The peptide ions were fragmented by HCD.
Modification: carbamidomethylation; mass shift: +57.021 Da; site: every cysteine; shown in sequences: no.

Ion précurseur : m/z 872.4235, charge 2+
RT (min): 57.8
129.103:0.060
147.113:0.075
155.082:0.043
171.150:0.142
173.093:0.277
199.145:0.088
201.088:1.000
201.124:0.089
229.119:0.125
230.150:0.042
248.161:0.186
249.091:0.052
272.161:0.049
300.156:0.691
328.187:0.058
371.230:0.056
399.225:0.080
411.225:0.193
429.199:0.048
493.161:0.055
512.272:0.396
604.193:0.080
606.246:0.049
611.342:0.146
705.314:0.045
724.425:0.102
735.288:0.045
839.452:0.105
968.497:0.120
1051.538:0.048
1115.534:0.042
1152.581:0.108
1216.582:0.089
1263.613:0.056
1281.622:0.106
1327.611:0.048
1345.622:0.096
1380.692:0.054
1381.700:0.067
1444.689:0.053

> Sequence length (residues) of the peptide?
The peptide is 15 residues long.

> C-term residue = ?
Residue: lysine (K).

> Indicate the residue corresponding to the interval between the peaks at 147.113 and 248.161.
With a residue mass of 101.048, threonine (T) matches the gap of 101.048.

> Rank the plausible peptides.
AEVVETM(+15.99)EDLVTYTK - secure, 99%

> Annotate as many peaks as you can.
147.113 [y1], 248.161 [y2], 411.225 [y3], 512.272 [y4], 611.342 [y5], 724.425 [y6], 839.452 [y7], 968.497 [y8], 1115.534 [y9], 1216.582 [y10], 1345.622 [y11], 1444.689 [y12], 201.088 [b2], 300.156 [b3], 399.225 [b4], 129.103 [y1-H2O], 230.150 [y2-H2O], 1051.538 [y9-CH4SO], 1152.581 [y10-CH4SO], 1281.622 [y11-CH4SO], 1327.611 [y11-H2O], 1380.692 [y12-CH4SO], 173.093 [a2], 272.161 [a3], 371.230 [a4], 171.150 [int(VV-CO)], 199.145 [int(VV)], 201.124 [int(VT)], 229.119 [int(EV)], 249.091 [int(TM(+15.99))], 328.187 [int(EVV)], 493.161 [int(TM(+15.99)ED)], 1381.700 [y12-CH4SO isotope]

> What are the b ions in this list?
b2, b3 and b4.